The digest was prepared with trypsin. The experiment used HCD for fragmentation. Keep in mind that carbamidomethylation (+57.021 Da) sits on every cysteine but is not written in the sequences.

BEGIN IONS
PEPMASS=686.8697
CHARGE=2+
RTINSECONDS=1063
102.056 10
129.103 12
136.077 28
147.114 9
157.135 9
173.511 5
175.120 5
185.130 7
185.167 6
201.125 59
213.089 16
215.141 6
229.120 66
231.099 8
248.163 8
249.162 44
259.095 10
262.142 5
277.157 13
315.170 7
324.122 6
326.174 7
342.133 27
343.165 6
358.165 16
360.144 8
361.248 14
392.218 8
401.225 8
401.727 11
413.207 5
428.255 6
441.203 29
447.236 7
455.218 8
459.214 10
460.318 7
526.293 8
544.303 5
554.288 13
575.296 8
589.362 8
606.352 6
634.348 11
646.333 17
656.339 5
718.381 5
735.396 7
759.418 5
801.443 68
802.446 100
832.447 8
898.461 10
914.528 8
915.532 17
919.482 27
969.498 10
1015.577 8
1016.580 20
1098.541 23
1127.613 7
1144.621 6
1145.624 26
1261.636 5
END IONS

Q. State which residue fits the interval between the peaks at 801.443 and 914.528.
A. Difference 113.085, in line with leucine or isoleucine (L/I) (residue mass 113.084).

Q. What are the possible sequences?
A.
  VEETLPDEVLTK (confidence 99%)

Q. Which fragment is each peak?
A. y1 = 147.114, y2 = 248.163, y3 = 361.248, y4 = 460.318, y5 = 589.362, y7 = 801.443, y7 2+ = 401.225, y8 = 914.528, y9 = 1015.577, y10 = 1144.621, b2 = 229.120, b3 = 358.165, b4 = 459.214, y1-H2O = 129.103, y7-H2O 2+ = 392.218, b4-H2O = 441.203, b5-H2O = 554.288, a2 = 201.125, internal PDE-H2O = 324.122, internal LPD = 326.174, internal PDE = 342.133, internal EET = 360.144, internal LPDE = 455.218, immonium E = 102.056

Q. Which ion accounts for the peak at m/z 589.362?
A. The peak at m/z 589.362 is the ion y5, which here means the last 5 residues (EVLTK), charge 1+.

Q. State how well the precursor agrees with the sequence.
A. The m/z calculates to 686.8639, so the error is +8.4 ppm.

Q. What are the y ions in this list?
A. y1, y2, y3, y4, y5, y7, y8, y9 and y10.

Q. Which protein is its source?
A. Flavoprotein-like protein YCP4 (YCP4, P25349), residues 38 to 49.